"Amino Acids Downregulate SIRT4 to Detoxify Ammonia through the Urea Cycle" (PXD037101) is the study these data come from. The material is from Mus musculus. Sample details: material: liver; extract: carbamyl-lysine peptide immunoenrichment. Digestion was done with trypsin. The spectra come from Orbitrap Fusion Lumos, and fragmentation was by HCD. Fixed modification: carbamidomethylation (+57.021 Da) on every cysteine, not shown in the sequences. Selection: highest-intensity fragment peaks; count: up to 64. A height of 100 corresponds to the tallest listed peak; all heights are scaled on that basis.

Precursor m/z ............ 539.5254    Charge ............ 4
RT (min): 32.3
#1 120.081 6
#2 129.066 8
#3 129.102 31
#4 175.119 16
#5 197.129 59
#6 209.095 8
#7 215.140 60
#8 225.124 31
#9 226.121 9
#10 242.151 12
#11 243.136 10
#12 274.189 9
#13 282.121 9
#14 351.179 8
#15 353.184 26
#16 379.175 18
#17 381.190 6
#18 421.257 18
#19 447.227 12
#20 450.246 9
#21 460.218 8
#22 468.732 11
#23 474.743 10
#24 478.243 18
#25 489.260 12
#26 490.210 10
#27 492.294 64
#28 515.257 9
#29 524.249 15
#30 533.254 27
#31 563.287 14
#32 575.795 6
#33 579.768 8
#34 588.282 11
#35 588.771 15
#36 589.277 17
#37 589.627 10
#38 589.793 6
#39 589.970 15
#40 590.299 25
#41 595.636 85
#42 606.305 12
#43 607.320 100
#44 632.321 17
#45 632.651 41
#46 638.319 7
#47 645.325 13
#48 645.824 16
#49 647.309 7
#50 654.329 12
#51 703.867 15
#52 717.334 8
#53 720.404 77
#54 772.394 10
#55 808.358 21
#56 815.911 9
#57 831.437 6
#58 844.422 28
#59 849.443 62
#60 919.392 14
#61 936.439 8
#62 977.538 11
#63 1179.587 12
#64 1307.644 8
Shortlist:
#1 ELQPGSHVQSDKEIDAFVR	confident
Modifications: none | Elemental formula: C93H147N27O32 | Precursor mass error: +0.9 ppm | Species: Mus musculus
Fragment annotation:
#1 120.081 6 = imm. F
#2 129.066 8 = ?
#3 129.102 31 = ?
#4 175.119 16 = y1
#5 197.129 59 = ?
#6 209.095 8 = ?
#7 215.140 60 = a2
#8 225.124 31 = b2-H2O
#9 226.121 9 = ?
#10 242.151 12 = internal LQ
#11 243.136 10 = b2
#12 274.189 9 = y2
#13 282.121 9 = internal GSH
#14 351.179 8 = ?
#15 353.184 26 = b3-H2O
#16 379.175 18 = internal PGSH
#17 381.190 6 = internal GSHV
#18 421.257 18 = y3
#19 447.227 12 = ?
#20 450.246 9 = ?
#21 460.218 8 = ?
#22 468.732 11 = ?
#23 474.743 10 = ?
#24 478.243 18 = internal PGSHV
#25 489.260 12 = ?
#26 490.210 10 = ?
#27 492.294 64 = y4
#28 515.257 9 = y13³⁺
#29 524.249 15 = ?
#30 533.254 27 = ?
#31 563.287 14 = y15³⁺
#32 575.795 6 = ?
#33 579.768 8 = ?
#34 588.282 11 = ?
#35 588.771 15 = ?
#36 589.277 17 = ?
#37 589.627 10 = ?
#38 589.793 6 = ?
#39 589.970 15 = ?
#40 590.299 25 = y10²⁺
#41 595.636 85 = y16³⁺
#42 606.305 12 = ?
#43 607.320 100 = y5
#44 632.321 17 = ?
#45 632.651 41 = ?
#46 638.319 7 = y17³⁺
#47 645.325 13 = y11-H2O²⁺
#48 645.824 16 = y11-NH3²⁺
#49 647.309 7 = ?
#50 654.329 12 = y11²⁺
#51 703.867 15 = y12²⁺
#52 717.334 8 = ?
#53 720.404 77 = y6
#54 772.394 10 = y13²⁺
#55 808.358 21 = ?
#56 815.911 9 = y14²⁺
#57 831.437 6 = y7-H2O
#58 844.422 28 = y15²⁺
#59 849.443 62 = y7
#60 919.392 14 = ?
#61 936.439 8 = ?
#62 977.538 11 = y8
#63 1179.587 12 = y10
#64 1307.644 8 = y11